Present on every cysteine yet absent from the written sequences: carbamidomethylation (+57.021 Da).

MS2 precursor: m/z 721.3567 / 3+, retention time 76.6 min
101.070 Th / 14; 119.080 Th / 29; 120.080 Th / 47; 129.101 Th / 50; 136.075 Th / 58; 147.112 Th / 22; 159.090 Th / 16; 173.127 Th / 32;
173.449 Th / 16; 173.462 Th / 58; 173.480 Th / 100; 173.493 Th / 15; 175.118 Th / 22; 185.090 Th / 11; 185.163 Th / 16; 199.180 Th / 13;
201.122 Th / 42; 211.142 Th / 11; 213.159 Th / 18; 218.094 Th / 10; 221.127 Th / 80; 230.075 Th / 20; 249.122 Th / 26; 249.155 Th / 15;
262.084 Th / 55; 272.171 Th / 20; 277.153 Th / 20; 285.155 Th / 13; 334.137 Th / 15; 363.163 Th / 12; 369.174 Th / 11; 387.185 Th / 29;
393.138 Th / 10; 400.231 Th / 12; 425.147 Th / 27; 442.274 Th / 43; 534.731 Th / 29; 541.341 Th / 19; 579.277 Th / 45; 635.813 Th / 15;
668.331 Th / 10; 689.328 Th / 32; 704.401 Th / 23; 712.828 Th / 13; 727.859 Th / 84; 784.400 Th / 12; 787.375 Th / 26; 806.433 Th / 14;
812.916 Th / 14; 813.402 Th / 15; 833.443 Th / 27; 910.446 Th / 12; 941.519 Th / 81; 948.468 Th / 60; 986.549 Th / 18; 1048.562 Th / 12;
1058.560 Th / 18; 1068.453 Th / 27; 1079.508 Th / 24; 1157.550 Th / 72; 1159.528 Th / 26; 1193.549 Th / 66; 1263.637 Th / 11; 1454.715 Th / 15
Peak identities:
m/z 175.12: y1 +R
m/z 400.23: y3 +PQ
m/z 787.38: y6 +HSY
m/z 1157.55: y9 +PCL
m/z 579.28: y9^2+
m/z 635.81: y10^2+ +L
m/z 1454.72: y12 +PS
m/z 727.86: y12^2+
m/z 784.40: y13^2+ +L
m/z 812.92: y14^2+ +G
m/z 262.08: b2 +TC
m/z 425.15: b3 +Y
m/z 101.07: imm(Q)
m/z 136.08: imm(Y)
Best hit: TCYLGLPSLPCLHSYPQR
Reliability: 99%
Modified residues: only the fixed ones; Chemical formula: C96H148N26O27S2; Monoisotopic mass: 2161.0449 Da; Precursor error: +1.6 ppm; Matched intensity: 26%; Protein: Coatomer subunit alpha (ROHU_036037, A0A498LPI1)

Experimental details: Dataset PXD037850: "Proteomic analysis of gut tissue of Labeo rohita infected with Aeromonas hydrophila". Species sampled: Labeo rohita. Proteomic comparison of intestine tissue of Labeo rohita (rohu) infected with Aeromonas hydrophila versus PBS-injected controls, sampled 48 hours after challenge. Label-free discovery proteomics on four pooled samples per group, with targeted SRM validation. Sample details: material: intestine tissue; treatment: vehicle (PBS injection); time: 48 hours post infection. Enzymatic digestion was performed using trypsin. Fragmentation was carried out by HCD, with Orbitrap Fusion as the instrument.